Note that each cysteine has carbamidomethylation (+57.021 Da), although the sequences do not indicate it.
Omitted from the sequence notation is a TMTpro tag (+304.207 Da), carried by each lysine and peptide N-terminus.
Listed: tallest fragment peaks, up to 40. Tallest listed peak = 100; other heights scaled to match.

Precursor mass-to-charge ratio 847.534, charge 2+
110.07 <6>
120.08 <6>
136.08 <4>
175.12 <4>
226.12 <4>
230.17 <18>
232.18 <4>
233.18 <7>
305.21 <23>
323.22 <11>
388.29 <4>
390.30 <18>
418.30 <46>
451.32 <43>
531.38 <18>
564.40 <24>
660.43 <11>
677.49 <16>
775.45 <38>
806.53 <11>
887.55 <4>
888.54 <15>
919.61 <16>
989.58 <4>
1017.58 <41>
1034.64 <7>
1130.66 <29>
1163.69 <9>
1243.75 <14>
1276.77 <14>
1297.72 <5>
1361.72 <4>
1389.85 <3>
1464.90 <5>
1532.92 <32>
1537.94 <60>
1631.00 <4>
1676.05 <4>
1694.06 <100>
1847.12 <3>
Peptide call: IIEDIEILK [almost certain]
PTMs: only the fixed ones
Elemental formula: C66[13C]14H138N12[15N]4O22
Monoisotopic mass: 1693.0523 Da
Bonds covered: 8 of 8
Species: Python bivittatus
Residues whose order the peaks leave open: none
Matched peaks:
  1694.06 p
  418.30 b1
  451.32 y1
  1017.58 b6
  775.45 b4
  1130.66 b7
  564.40 y2
  305.21 whole tag
  531.38 b2
  390.30 a1
  919.61 y5
  677.49 y3
  888.54 b5
  1243.75 b8
  1276.77 y8
  660.43 b3
  806.53 y4
  1163.69 y7
  1034.64 y6
  989.58 a6

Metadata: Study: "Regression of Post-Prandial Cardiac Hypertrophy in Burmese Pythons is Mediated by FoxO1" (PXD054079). The sample originates from Python bivittatus. The sample: material: heart ventricle tissue; mixed: pooled feeding timepoints (TMT multiplex). Peptides were generated by digestion with trypsin. Tandem mass spectra were obtained on Q Exactive HF-X. Note that fragments of known charge are reported as if singly charged.